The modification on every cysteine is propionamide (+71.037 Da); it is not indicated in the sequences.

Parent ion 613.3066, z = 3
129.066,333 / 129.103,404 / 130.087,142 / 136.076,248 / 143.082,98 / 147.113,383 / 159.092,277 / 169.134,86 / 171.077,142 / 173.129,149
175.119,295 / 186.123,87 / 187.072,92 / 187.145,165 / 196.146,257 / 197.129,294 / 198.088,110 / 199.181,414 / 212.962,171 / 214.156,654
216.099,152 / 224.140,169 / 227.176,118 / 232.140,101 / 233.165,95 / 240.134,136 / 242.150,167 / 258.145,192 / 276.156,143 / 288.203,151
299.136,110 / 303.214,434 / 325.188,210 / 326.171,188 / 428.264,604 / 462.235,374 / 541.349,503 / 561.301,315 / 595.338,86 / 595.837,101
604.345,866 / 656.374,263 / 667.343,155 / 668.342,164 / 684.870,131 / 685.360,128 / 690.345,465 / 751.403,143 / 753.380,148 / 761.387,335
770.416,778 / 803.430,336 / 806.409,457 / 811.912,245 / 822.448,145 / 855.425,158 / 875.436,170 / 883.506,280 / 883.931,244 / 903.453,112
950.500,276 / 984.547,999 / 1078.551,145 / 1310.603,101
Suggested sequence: AGSTGEEKQFLEVWEK
Estimated confidence: 0.99
PTMs: none
Molecular formula: C82H124N20O28
Mass error: +4.7 ppm
Share of listed intensity explained: 33%
Organism: Bos taurus
Peak labels: 690.345 y5; 129.103 y1-H2O; 147.113 y1; 462.235 y3; 803.430 y6; 761.387 y12++; 129.066 b2; 561.301 y4; 159.092 imm. W; 950.500 y7; 811.912 y13++; 883.931 y15++; 258.145 y2-H2O; 875.436 y15-NH3++; 668.342 y10++; 855.425 y14++; 216.099 b3; 1078.551 y8; 276.156 y2; 130.087 y1-NH3; 198.088 b3-H2O; 299.136 b4-H2O

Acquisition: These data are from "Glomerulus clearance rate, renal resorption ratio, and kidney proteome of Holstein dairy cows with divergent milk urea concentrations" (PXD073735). Sample source (organism): Bos taurus. Conditions of this sample: strain: German Holstein; material: kidney cortex and medulla; medium: total mixed ration, 15% crude protein. Enzyme used for proteolysis: trypsin. Which instrument? Q Exactive HF.